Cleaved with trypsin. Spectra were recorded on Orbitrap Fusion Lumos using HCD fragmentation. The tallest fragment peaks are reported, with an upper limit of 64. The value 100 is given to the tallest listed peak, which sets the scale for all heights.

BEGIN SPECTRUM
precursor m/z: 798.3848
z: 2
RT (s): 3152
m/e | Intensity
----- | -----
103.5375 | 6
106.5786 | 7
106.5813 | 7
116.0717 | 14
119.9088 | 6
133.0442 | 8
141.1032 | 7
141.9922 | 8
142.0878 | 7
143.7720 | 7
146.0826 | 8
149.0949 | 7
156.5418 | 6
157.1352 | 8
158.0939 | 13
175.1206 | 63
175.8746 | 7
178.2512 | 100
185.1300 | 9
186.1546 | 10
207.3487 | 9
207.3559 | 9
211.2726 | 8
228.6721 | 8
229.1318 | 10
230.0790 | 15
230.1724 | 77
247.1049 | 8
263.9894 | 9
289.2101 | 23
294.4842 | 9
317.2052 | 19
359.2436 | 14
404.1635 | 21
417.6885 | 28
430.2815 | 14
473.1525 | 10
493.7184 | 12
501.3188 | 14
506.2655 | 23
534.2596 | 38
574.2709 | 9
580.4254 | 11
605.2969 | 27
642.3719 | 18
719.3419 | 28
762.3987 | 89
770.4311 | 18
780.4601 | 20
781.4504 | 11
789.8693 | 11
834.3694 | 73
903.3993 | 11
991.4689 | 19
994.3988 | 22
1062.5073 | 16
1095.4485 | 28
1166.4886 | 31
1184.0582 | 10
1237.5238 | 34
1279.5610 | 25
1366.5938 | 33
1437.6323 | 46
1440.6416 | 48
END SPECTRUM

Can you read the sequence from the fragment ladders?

Given a precursor m/z of 798.3848 and a charge of 2+, the neutral mass equals 1594.755 Da.

Series: y; read from: C-terminus; start: water plus a proton (19.018):
y1 175.1206: +156.1028 = R
y3 359.2436: +184.1230 = perhaps A + L/I (order unknown)
y4 430.2815: +71.0379 = A
y5 501.3188: +71.0373 = A
y7 762.3987: +261.0799 = perhaps C(+57.02) + T, or M(+15.99) + N (order unknown)
y9 991.4689: +229.0702 = perhaps D + N (order unknown)
y10 1062.5073: +71.0384 = A
y12 1279.5610: +217.0537 = perhaps C(+57.02) + G (order unknown)
Beyond the last y ion, up to the whole peptide (MH+): 316.20 = S with the terminal +229.16

b series, N-terminal end first, starting from the mass of a proton (1.007):
b1 317.2052: +316.1979 = S with the terminal +229.16
b3 534.2596: +217.0544 = perhaps C(+57.02) + G (order unknown)
b4 605.2969: +71.0373 = A
b5 719.3419: +114.0450 = N
b6 834.3694: +115.0275 = D
b7 994.3988: +160.0294 = C(+57.02)
b8 1095.4485: +101.0497 = T
b9 1166.4886: +71.0401 = A
b10 1237.5238: +71.0352 = A
(MH+ - H2O) less the final b ion: 340.23 = residues left unassigned

Sequence with mass gaps: [+229.1629]-S(217.0544 Da)ANDC[+57.0215]TAA(184.1230 Da)R.

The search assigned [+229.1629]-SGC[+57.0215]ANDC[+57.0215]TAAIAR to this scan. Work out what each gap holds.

Gap 217.0544 -> GC[+57.0215] (217.052)
Gap 184.1230 -> IA (184.121)
Its calculated mass is 1594.739 Da, and the precursor gives 1594.755.

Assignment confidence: firm
Fragment matches: {"y1": 175.1206, "y3": 359.2436, "y4": 430.2815, "y5": 501.3188, "y7": 762.3987, "y9": 991.4689, "y10": 1062.5073, "y12": 1279.5610, "b1": 317.2052, "b3": 534.2596, "b4": 605.2969, "b5": 719.3419, "b6": 834.3694, "b7": 994.3988, "b8": 1095.4485, "b9": 1166.4886, "b10": 1237.5238, "y1-NH3": 158.0939, "y2-NH3": 229.1318, "a1": 289.2101, "a3": 506.2655, "prec-NH3^2+": 789.8693, "int AI-CO": 157.1352, "int AI": 185.1300, "int ND": 230.0790, "int C[+57.0215]TAA": 404.1635, "imm. C(cam)": 133.0442, "cleaved tag": 230.1724}